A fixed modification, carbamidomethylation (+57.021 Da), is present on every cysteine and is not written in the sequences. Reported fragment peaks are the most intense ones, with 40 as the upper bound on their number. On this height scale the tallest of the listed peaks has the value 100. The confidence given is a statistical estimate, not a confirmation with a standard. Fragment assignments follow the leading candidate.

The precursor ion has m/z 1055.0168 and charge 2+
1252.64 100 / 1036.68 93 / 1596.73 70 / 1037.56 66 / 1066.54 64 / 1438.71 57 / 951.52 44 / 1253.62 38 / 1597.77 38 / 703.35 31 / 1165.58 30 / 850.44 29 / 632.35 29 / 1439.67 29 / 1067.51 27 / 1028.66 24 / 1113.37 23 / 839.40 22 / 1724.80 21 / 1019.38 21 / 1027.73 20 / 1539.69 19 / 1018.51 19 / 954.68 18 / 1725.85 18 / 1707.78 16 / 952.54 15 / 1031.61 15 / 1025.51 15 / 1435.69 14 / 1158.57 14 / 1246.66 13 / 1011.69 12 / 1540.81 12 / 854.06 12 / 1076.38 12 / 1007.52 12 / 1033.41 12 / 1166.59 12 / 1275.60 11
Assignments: 1252.64 -> y11+ | 1596.73 -> y14+ | 1066.54 -> y9+ | 1438.71 -> y12+ | 951.52 -> y8+ | 1253.62 -> y11+ isotope | 1597.77 -> y14+ isotope | 703.35 -> y6+ | 1165.58 -> y10+ | 850.44 -> y7+ | 632.35 -> y5+ | 1439.67 -> y12+ isotope | 1067.51 -> y9+ isotope | 839.40 -> b8-H2O+ | 1724.80 -> y15+ | 1539.69 -> y13+ | 1725.85 -> y15+ isotope | 1707.78 -> y15-NH3+ | 952.54 -> y8+ isotope | 1025.51 -> b10-H2O+ | 1158.57 -> b11+ | 1011.69 -> y18++ | 1540.81 -> y13+ isotope | 854.06 -> y15-H2O++ | 1166.59 -> y10+ isotope
What it could be: {"SPSIQGTWSVDTFASQLER": 0.99}
Mods: none | Precursor mass error: +0.8 ppm | Neutral mass: 2108.019 Da | Order not fixed by the main ion series: P2-I4, S15-R19

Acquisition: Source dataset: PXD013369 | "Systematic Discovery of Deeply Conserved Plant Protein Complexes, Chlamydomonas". Species of origin: Chlamydomonas reinhardtii. Recorded for this sample: run type: fraction series; strain: UTEX 2337 (cell wall-less); material: whole cells; extract: nuclear extract (CelLytic PN kit); method: size exclusion fractionation (BioSep-SEC-s4000), Orbitrap Fusion; fraction: 14. Proteolysis was carried out with trypsin. The fragment scans are low resolution (about ±0.5 m/z).